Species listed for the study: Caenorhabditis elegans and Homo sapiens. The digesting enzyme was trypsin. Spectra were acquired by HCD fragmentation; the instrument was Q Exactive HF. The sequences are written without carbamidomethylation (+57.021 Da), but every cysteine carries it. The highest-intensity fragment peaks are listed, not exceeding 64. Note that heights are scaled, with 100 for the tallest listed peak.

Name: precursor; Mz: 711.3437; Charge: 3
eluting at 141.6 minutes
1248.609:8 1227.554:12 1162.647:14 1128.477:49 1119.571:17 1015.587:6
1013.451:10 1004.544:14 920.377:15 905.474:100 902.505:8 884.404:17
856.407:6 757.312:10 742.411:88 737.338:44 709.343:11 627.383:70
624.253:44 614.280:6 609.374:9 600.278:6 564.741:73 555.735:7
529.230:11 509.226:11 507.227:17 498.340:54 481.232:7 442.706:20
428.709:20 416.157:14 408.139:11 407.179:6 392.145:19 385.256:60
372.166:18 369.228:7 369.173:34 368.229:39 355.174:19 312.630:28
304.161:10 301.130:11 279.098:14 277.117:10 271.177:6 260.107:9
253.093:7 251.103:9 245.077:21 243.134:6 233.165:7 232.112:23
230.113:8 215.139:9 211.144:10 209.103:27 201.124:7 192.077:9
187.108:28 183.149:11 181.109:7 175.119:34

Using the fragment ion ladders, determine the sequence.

Charge 3+ and m/z 711.3437 put the neutral mass of the precursor at 2131.009 Da.

For the y series, read from the C-terminus and start from water plus a proton (19.018):
y1 175.119: +156.101 = R
y3 385.256: +210.137 = a gap consistent with L/I + P
y4 498.340: +113.084 = L/I
y5 627.383: +129.043 = E
y6 742.411: +115.028 = D
y7 905.474: +163.063 = Y
y8 1004.544: +99.070 = V
y9 1119.571: +115.027 = D
y10 1248.609: +129.038 = E
From the final y ion to the full peptide (MH+): 883.41 = an unread stretch

For the b series, read from the N-terminus and start from a proton (1.007):
b2 209.103: +208.096 = a gap consistent with A + H
b3 372.166: +163.063 = Y
b4 509.226: +137.060 = H
b5 624.253: +115.027 = D
b6 737.338: +113.085 = L/I
b7 884.404: +147.066 = F
b8 1013.451: +129.047 = E
b9 1128.477: +115.026 = D
b10 1227.554: +99.077 = V

Together the steps give (208.096 Da)YHDLFEDVYDEL(210.137 Da)R, with each open stretch written as its mass. L stands for leucine or isoleucine, which have the same mass.

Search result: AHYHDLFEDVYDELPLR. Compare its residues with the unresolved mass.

208.096 = AH (calculated 208.096)
210.137 = PL (calculated 210.137)
Whole peptide: calculated 2131.001 Da, measured 2131.009.

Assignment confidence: 99%
Labelled peaks: y7 (905.474) | y6 (742.411) | b9++ (564.741) | y5 (627.383) | y3 (385.256) | y4 (498.340) | b9 (1128.477) | b5 (624.253) | b6 (737.338) | y3-NH3 (368.229) | y1 (175.119) | b6++ (369.173) | b5++ (312.630) | b2 (209.103) | int. ED (245.077) | b7++ (442.706) | int. FED (392.145) | b3 (372.166) | y9 (1119.571) | b7 (884.404) | b8++ (507.227) | int. YHD (416.157) | int. YD (279.098) | y8 (1004.544) | b10 (1227.554) | int. YDE (408.139) | a6 (709.343) | int. HY (301.130) | int. LP-CO (183.149) | b4 (509.226) | int. FE (277.117) | b8 (1013.451) | int. LP (211.144) | y5-H2O (609.374) | int. EL-CO (215.139) | int. YD-CO (251.103) | y10 (1248.609) | a4 (481.232) | a2 (181.109) | int. HD (253.093) | b9-H2O++ (555.735) | int. EL (243.134) | y2-NH3 (271.177) | a7 (856.407) | b10++ (614.280)